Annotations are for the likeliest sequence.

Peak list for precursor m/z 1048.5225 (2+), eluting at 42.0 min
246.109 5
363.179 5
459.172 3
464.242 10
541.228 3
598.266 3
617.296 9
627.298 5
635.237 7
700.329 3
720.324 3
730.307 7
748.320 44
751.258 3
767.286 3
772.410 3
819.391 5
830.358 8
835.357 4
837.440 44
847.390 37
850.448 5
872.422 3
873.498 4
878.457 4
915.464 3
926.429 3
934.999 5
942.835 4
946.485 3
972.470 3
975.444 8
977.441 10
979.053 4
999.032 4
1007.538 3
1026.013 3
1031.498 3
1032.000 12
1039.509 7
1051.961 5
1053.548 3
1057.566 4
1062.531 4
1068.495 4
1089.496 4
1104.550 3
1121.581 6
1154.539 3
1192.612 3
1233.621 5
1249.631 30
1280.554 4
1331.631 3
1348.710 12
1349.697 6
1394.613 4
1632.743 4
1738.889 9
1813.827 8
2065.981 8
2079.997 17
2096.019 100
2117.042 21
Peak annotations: y4 = 464.242, y5 = 627.298, y7 = 837.440, y9 = 1007.538, y10 = 1121.581, y11 = 1192.612, y12 = 1249.631, y13 = 1348.710, b6 = 635.237, b7 = 748.320, b8 = 847.390, b10 = 975.444, b11 = 1089.496, y10-17 = 1104.550, b7-18 = 730.307, a7 = 720.324, a8 = 819.391, p-18^2+ = 1039.509, p = 2096.019
Proposed sequence: TESGEMIVGANGLPLYTDTK
Confidence: fairly high, 90%
Modifications: none | Share of listed intensity explained: 58% | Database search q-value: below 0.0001 | Source protein: TonB-linked outer membrane protein, SusC/RagA family (SAMN05444388_10231, A0A1M5IDF3)

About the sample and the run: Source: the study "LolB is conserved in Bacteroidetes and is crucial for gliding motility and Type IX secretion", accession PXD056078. The biological source of the sample is Flavobacterium johnsoniae. Protease for the digest: trypsin. Measured on timsTOF Pro.